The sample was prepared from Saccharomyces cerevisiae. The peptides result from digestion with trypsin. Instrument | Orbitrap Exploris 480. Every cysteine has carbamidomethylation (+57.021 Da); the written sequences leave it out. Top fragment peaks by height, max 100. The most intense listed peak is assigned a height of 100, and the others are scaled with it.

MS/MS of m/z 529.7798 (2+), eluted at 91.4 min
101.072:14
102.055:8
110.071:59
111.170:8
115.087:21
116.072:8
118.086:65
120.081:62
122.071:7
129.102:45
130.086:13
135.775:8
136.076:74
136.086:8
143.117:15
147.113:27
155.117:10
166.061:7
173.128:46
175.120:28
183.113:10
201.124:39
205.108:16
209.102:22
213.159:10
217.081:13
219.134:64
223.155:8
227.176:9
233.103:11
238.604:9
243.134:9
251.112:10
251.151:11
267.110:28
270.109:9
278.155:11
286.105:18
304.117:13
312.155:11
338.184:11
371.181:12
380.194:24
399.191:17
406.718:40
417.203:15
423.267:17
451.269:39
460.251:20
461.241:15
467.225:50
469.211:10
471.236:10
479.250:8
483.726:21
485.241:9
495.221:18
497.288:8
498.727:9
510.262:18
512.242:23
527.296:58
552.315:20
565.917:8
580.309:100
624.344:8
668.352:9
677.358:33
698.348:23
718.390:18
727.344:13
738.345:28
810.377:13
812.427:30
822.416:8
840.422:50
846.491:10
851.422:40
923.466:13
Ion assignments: [(102.055, "imm(E)"), (110.071, "imm(H)"), (118.086, "y1"), (136.076, "imm(Y)"), (173.128, "a2"), (183.113, "b2-H2O"), (201.124, "b2"), (219.134, "y2"), (338.184, "internal SLH"), (380.194, "internal LHE"), (451.269, "b4"), (461.241, "y4-H2O"), (467.225, "internal SLHE"), (471.236, "b8(2+)"), (479.250, "y4"), (552.315, "a5"), (580.309, "b5"), (677.358, "b6"), (727.344, "y6-H2O"), (812.427, "a7"), (822.416, "b7-H2O"), (840.422, "b7"), (923.466, "b8-H2O")]
ID: LSLHEPYTV - very strong, 99%
Formula: C49H75N11O15
Error: +0.6 ppm
Share of listed intensity explained: 45%
Cleavages seen: 6 of 8
Precursor neutral mass: 1057.545 Da
Termini: one end was not made by the enzyme
Residues the ladder does not order: L1-S2, L3-H4